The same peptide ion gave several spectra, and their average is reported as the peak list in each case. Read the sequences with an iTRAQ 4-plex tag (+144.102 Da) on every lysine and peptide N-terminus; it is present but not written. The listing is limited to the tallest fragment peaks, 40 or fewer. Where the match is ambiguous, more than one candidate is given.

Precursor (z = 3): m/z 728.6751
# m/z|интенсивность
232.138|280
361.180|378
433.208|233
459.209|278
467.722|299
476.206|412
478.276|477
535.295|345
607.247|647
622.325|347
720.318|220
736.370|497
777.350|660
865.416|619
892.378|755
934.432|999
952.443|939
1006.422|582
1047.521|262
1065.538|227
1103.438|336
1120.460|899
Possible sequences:
1. GIYGSNESINNNGLMDEGR: very high, 99%
Chemical formula: C86[13C]3H142N27[15N]O34S
Backbone bonds with an ion: 11 of 18
Peaks accounted for: 232.138 is y2 | 361.180 is y3 | 476.206 is y4 | 478.276 is b3 | 535.295 is b4 | 607.247 is y5 | 622.325 is b5 | 736.370 is b6 | 777.350 is y7 | 865.416 is b7 | 934.432 is b8-H2O | 952.443 is b8 | 1047.521 is b9-H2O

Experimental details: Source organism: Plasmodium falciparum. Fragmentation = HCD.